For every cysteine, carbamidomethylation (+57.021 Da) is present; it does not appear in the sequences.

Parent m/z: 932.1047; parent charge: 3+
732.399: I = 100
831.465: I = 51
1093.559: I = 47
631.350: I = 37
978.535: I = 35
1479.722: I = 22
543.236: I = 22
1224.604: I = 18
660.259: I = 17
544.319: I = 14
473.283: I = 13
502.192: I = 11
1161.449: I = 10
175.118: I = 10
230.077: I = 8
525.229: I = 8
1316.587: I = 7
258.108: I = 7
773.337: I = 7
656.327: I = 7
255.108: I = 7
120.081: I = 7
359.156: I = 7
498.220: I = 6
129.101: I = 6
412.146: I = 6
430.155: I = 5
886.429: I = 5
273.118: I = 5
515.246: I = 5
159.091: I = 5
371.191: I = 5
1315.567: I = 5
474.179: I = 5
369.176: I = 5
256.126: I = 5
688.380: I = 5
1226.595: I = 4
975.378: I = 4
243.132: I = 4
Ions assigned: 120.081 [Imm-F], 159.091 [Imm-W], 175.118 [y1], 230.077 [b3], 243.132 [EL internal], 258.108 [GAE internal], 359.156 [DKD internal], 371.191 [GAEL internal], 412.146 [b5-H2O], 430.155 [b5], 473.283 [y4], 474.179 [DKDD internal], 502.192 [PSAMD internal], 515.246 [a6], 525.229 [b6-H2O], 543.236 [b6], 544.319 [y5], 631.350 [y6], 656.327 [b7], 732.399 [y7], 831.465 [y8], 978.535 [y9], 1093.559 [y10], 1224.604 [y11], 1315.567 [b12], 1479.722 [y14]
Top candidate: GDGAELIWDKDDPSAMDFVTSAANLR [99%]
Formula: C120H184N32O43S; Calculated monoisotopic mass: 2793.2916 Da; Precursor error: +0.2 ppm; Measured neutral mass: 2793.292 Da

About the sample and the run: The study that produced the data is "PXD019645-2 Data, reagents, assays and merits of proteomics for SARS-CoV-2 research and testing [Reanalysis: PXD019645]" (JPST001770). The peptides result from digestion with trypsin. The mass spectrometer used for acquisition was Orbitrap Fusion Lumos.